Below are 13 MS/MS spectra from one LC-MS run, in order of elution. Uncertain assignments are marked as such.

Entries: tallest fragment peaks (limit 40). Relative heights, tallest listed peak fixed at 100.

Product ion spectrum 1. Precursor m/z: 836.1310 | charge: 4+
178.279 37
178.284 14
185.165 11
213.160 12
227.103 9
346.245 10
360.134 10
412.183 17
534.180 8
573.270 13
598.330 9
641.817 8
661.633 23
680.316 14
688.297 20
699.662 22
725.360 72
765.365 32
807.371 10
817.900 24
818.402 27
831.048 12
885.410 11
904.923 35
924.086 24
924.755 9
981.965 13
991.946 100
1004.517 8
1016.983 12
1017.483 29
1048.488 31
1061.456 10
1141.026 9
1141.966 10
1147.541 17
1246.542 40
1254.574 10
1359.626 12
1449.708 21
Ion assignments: int PE = 227.103, y3+ = 346.245, int C[+71.0371]GQ = 360.134, int PEGQ = 412.183, int C[+71.0371]C[+71.0371]GQ = 534.180, b5+ = 573.270, y5+ = 598.330, y17+++ = 661.633, b6+ = 688.297, y13++ = 725.360, y15++ = 817.900, y15++ iso1 = 818.402, y23+++ = 885.410, y16++ = 904.923, y17++ = 991.946, y9+ = 1004.517, y18++ = 1048.488, b9+ = 1061.456, y20++ = 1141.026, b11+ = 1246.542, b12+ = 1359.626, y13+ = 1449.708
Rank 1: LGC[+71.0371]EVDFPEGQIC[+71.0371]C[+71.0371]GQPAYNSGYVHDAKK
Conf.: good

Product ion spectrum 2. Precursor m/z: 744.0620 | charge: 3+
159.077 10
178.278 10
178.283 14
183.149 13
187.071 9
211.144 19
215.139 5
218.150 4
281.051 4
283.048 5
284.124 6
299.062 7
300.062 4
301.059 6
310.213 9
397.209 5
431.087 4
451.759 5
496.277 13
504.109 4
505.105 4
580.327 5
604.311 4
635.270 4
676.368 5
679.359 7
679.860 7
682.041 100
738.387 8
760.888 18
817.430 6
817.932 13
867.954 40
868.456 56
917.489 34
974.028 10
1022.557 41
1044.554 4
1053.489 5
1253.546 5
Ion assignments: a2+ = 159.077, b2+ = 187.071, y2+ = 218.150, b3+ = 284.124, int PLV = 310.213, b4+ = 397.209, b5+ = 496.277, y12++ = 679.359, y12++ iso1 = 679.860, y18+++ = 682.041, precursor-NH3+++ = 738.387, y13++ = 760.888, y14++ = 817.430, y15++ = 867.954, y15++ iso1 = 868.456, y16++ = 917.489, y17++ = 974.028, y18++ = 1022.557
Rank 1: GEPLVTLYANRENVDEVIAK
Conf.: good
PTMs: none | Elemental formula: C98H160N26O33

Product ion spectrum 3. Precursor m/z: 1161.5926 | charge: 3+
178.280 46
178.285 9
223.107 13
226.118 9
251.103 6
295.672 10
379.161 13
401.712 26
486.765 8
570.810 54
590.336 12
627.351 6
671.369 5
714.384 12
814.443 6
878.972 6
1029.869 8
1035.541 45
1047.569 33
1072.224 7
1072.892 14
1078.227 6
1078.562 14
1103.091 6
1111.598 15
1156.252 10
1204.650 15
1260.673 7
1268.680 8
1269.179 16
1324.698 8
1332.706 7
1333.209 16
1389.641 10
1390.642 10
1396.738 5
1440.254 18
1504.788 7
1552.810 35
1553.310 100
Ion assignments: a2+ = 223.107, int QP = 226.118, b2+ = 251.103, y5++ = 295.672, b3+ = 379.161, y7++ = 401.712, y9++ = 486.765, y11++ = 570.810, y5+ = 590.336, y12++ = 627.351, y14++ = 714.384, y16++ = 814.443, y29+++ = 1035.541, y20++ = 1047.569, y30+++ = 1078.227, y30+++ iso1 = 1078.562, y21-NH3++ = 1103.091, y21++ = 1111.598, y23++ = 1204.650, y24++ = 1268.680, y24++ iso1 = 1269.179, y25++ = 1332.706, y25++ iso1 = 1333.209, b12+ = 1389.641, b12+ iso1 = 1390.642, y26++ = 1396.738, y27++ = 1440.254, y29++ = 1552.810, y29++ iso1 = 1553.310
Rank 1: SYQPQSQQQSVQPQLQSISSLPAGIPDGTTRR
Conf.: firm
PTMs: none | Elemental formula: C147H240N46O52

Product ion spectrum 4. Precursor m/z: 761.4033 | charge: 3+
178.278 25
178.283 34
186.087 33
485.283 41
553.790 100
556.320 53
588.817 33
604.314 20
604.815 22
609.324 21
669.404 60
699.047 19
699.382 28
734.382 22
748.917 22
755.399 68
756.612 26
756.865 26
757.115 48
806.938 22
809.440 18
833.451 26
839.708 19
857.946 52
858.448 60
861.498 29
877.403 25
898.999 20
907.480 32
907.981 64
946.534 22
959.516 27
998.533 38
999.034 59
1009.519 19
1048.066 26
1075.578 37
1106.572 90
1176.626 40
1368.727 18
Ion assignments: y10++ = 553.790, b11++ = 588.817, y11++ = 604.314, y11++ iso1 = 604.815, y5+ = 609.324, b7+ = 734.382, precursor-H2O+++ = 755.399, y7+ = 809.440, b8+ = 833.451, b9+ = 946.534, y9+ = 1009.519, b10+ = 1075.578, y10+ = 1106.572, b11+ = 1176.626
Rank 1: VVTHPAEVLETPAETVTVFDK
Conf.: good
PTMs: none | Elemental formula: C103H164N24O34

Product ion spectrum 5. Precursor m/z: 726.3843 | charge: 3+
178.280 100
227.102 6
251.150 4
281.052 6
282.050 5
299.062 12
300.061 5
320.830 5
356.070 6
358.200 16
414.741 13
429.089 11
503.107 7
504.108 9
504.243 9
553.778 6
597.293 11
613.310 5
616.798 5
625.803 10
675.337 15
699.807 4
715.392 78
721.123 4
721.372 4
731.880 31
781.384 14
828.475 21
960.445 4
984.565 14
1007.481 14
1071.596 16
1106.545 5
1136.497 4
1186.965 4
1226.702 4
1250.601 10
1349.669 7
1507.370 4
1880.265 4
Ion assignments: int PE = 227.102, y6++ = 358.200, y7++ = 414.741, b10++ = 504.243, b11++ = 553.778, b12++ = 597.293, b13-H2O++ = 616.798, b13++ = 625.803, b14++ = 675.337, y6+ = 715.392, b15++ = 731.880, b8+ = 781.384, y7+ = 828.475, y9+ = 984.565, b10+ = 1007.481, y10+ = 1071.596, b11+ = 1106.545, b13+ = 1250.601, b14+ = 1349.669
Rank 1: VGHTGTLDPEVSGVLPIC[+71.0371]VGR
Conf.: good

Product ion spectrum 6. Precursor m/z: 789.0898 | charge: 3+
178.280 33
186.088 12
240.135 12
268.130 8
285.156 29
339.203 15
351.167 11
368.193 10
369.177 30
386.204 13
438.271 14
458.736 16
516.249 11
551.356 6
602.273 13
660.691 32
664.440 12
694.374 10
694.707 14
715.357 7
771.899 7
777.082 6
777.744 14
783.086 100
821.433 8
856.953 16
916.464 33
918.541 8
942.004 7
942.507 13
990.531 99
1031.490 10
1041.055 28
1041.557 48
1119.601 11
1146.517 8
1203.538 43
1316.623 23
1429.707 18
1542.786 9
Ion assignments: b2+ = 186.088, b3-NH3+ = 268.130, b3+ = 285.156, int PGLA = 339.203, b4-H2O+ = 368.193, b4-NH3+ = 369.177, b4+ = 386.204, int PGLAV = 438.271, y8++ = 458.736, y9++ = 516.249, int PGLAVI = 551.356, y11++ = 602.273, y20+++ = 694.374, y20+++ iso1 = 694.707, y13++ = 715.357, y14++ = 771.899, precursor-H2O+++ = 783.086, y15++ = 821.433, y16++ = 856.953, y8+ = 916.464, b10-H2O+ = 918.541, y18++ = 942.004, y18++ iso1 = 942.507, y19++ = 990.531, y9+ = 1031.490, y20++ = 1041.055, y20++ iso1 = 1041.557, y10+ = 1146.517, y11+ = 1203.538, y12+ = 1316.623, y13+ = 1429.707, y14+ = 1542.786
Rank 1: QGVTPGLAVILIGDDPASHSYVR
Conf.: firm
PTMs: none | Elemental formula: C105H169N29O33

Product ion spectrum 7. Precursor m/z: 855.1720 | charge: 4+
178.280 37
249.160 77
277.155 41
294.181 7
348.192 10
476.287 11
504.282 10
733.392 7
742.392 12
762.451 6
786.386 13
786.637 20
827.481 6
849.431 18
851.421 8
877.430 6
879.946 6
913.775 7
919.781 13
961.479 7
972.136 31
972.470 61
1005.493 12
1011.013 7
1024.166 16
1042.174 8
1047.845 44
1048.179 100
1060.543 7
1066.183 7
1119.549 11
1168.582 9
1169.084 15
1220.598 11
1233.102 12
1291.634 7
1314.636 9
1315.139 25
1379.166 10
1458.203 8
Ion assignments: a2+ = 249.160, b2+ = 277.155, y2+ = 294.181, b3+ = 348.192, a5+ = 476.287, b5+ = 504.282, y7+ = 762.451, y15++ = 879.946, y16++ = 961.479, y25+++ = 972.136, y25+++ iso1 = 972.470, y17++ = 1011.013, y27+++ = 1024.166, b28+++ = 1042.174, y28+++ = 1047.845, y28+++ iso1 = 1048.179, y18++ = 1060.543, y20++ = 1168.582, y20++ iso1 = 1169.084, y21++ = 1233.102, y22++ = 1314.636, y22++ iso1 = 1315.139
Rank 1: YLAGVSAQYESEVVYHNMKEDLEAQGIVFK
Conf.: good
PTMs: none | Elemental formula: C154H233N37O49S

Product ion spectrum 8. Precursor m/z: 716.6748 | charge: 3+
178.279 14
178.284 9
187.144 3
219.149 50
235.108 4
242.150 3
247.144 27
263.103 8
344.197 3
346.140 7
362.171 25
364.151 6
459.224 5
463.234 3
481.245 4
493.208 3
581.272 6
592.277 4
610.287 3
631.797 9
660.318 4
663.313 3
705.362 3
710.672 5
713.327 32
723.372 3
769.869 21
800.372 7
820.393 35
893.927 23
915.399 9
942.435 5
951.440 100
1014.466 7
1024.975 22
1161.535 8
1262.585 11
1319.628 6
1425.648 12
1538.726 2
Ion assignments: a2+ = 219.149, int FD-CO = 235.108, b2+ = 247.144, int FD = 263.103, int DFT-H2O = 346.140, b3+ = 362.171, int DFT = 364.151, y4+ = 463.234, y10++ = 581.272, y5+ = 592.277, b5+ = 610.287, y11++ = 631.797, y6+ = 663.313, b6-H2O+ = 705.362, precursor-H2O+++ = 710.672, y12++ = 713.327, b6+ = 723.372, y13++ = 769.869, y7+ = 800.372, y14++ = 820.393, y15++ = 893.927, y8+ = 915.399, y16-H2O++ = 942.435, y16++ = 951.440, y9+ = 1014.466, y17++ = 1024.975, y10+ = 1161.535, y11+ = 1262.585, y12+ = 1425.648, y13+ = 1538.726
Rank 1: VFDFTIYTFVDHAEMNAK
Conf.: firm
PTMs: none | Elemental formula: C100H142N22O29S

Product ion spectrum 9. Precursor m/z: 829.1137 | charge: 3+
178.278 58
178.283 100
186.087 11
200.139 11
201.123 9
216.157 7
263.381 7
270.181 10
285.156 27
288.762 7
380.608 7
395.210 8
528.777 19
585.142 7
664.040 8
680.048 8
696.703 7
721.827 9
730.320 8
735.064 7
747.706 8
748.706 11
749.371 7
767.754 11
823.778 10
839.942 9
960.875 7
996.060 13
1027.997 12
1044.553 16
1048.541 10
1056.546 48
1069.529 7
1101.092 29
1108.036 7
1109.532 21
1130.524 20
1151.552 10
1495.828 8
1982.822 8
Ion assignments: b2+ = 186.087, int GLV = 270.181, b3+ = 285.156, y10++ = 528.777, y20++ = 1044.553, y10+ = 1056.546, y21++ = 1101.092, y15+ = 1495.828
Rank 1: NAVLAM[Oxidation]NFIGIGLVPDGGGHYLLK
Conf.: tentative

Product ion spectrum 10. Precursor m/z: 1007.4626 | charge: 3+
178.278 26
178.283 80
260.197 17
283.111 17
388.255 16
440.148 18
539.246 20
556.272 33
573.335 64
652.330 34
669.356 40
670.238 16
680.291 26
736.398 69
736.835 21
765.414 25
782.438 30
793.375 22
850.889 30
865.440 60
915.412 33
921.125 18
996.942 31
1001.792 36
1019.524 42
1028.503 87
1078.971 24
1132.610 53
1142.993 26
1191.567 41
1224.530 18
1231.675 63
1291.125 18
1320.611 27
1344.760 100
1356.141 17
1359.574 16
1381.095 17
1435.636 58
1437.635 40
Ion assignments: y2+ = 260.197, a2+ = 283.111, y3+ = 388.255, b3+ = 440.148, y5+ = 573.335, b5+ = 670.238, b11++ = 680.291, y6+ = 736.398, b12++ = 736.835, b13++ = 793.375, b14++ = 850.889, y7+ = 865.440, b15++ = 915.412, b16++ = 996.942, precursor-NH3+++ = 1001.792, y8+ = 1028.503, b18++ = 1142.993, y9+ = 1191.567, b19++ = 1224.530, y21++ = 1291.125, y10+ = 1320.611, b11+ = 1359.574, b22++ = 1381.095, y11+ = 1435.636, b23++ = 1437.635
Rank 1: M[Oxidation]YETEGFKLEDILDEYYEYGQQIK
Conf.: firm
PTMs: oxidation on M1 | Elemental formula: C137H198N28O47S

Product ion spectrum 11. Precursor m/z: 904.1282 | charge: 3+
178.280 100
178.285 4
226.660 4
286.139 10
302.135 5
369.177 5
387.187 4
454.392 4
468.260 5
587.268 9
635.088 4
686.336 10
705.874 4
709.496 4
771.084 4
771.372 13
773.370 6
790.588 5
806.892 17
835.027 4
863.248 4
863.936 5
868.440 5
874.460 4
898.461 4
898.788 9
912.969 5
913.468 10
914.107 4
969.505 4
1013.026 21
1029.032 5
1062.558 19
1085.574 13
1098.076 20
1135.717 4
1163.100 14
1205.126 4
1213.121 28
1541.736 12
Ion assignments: b3+ = 286.139, int TEA = 302.135, b4-H2O+ = 369.177, b4+ = 387.187, b6+ = 587.268, b7+ = 686.336, y13++ = 771.372, b8+ = 773.370, y14++ = 806.892, b9-H2O+ = 868.440, y16++ = 912.969, y16++ iso1 = 913.468, y17++ = 969.505, y18++ = 1013.026, y19++ = 1062.558, y20++ = 1098.076, y22++ = 1213.121, y13+ = 1541.736
Rank 1: DGITEAVSIVLAPHFSTFSVQSYNK
Conf.: good
PTMs: none | Elemental formula: C123H188N30O39

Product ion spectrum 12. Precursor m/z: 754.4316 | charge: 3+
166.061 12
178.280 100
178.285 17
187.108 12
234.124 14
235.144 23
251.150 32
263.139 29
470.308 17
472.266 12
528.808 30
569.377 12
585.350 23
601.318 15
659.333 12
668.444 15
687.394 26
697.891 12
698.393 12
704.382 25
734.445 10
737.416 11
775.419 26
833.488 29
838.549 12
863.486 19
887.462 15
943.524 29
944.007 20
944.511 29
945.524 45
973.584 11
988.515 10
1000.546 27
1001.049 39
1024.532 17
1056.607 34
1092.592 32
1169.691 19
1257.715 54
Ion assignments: b9++ = 472.266, b10++ = 528.808, b11++ = 585.350, b6-NH3+ = 659.333, b13++ = 687.394, y6+ = 704.382, y7+ = 775.419, b9+ = 943.524, y9+ = 945.524, b10+ = 1056.607, y10+ = 1092.592, b11+ = 1169.691
Rank 1: AVYKVDPGLILFGLAESELVK
Conf.: good
PTMs: none | Elemental formula: C107H173N23O30

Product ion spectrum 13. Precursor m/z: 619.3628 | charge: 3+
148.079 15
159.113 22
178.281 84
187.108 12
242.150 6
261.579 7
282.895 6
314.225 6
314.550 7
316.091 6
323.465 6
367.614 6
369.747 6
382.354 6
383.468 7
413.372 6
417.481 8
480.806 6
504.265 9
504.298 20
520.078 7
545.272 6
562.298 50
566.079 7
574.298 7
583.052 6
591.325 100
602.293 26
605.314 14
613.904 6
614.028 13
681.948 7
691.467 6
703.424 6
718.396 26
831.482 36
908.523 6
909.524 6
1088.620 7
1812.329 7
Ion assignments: a2+ = 159.113, b2+ = 187.108, y4+ = 504.265, y5+ = 605.314, y6+ = 718.396, y7+ = 831.482, b9-H2O+ = 908.523, b9-H2O+ iso1 = 909.524, y10+ = 1088.620
Rank 1: SVIQNLLGTVLITEDLK
Conf.: good
PTMs: none | Elemental formula: C83H146N20O27

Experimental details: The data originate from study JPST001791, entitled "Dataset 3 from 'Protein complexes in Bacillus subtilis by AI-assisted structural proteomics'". Material from Bacillus subtilis subsp. subtilis str. 168 was analysed. Recorded for this sample: strain: 168; material: cells, soluble proteome; treatment: in-cell crosslinking with DSSO; extract: crosslinked peptides enriched by cation exchange and size exclusion chromatography. The protease used was trypsin. The mass spectrometer used for acquisition was Orbitrap Fusion Lumos.